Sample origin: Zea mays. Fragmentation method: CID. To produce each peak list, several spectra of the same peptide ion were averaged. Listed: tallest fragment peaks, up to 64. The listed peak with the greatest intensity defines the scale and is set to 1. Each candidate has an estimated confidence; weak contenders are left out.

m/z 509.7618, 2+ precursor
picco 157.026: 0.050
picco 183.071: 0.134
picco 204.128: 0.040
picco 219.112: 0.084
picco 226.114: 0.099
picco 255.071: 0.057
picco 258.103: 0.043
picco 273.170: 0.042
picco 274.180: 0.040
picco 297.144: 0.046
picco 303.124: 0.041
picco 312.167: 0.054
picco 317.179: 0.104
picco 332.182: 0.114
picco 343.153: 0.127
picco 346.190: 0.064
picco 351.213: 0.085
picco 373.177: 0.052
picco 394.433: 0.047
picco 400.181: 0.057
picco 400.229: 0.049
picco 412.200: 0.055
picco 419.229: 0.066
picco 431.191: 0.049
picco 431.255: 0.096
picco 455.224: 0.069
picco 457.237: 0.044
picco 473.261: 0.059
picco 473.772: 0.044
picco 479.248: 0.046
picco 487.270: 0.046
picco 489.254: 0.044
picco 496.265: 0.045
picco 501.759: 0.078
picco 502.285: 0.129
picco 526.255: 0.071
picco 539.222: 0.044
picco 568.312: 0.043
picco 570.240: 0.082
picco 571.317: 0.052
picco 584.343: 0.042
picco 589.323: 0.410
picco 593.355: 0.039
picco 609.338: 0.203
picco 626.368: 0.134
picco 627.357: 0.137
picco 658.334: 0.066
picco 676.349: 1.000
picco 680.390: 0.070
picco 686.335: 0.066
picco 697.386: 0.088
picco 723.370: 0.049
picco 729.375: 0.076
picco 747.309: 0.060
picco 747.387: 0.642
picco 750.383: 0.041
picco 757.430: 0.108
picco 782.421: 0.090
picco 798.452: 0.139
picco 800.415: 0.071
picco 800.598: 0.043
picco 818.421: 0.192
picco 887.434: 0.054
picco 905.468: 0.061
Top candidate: [Acetyl]-ASAASSAVGAGK (99%)
Calculated mass: 1017.5091 Da
Intensity explained: 52%
Annotation: 676.349 [y8]; 747.387 [y9]; 589.323 [y7]; 818.421 [y10]; 183.071 [b2-H2O]; 502.285 [y6]; 343.153 [b4]; 332.182 [y4]; 431.255 [y5]; 570.240 [b7-H2O]; 729.375 [y9-H2O]; 800.415 [y10-H2O]; 658.334 [y8-H2O]; 905.468 [y11]; 887.434 [y11-H2O]; 571.317 [y7-H2O]; 204.128 [y2]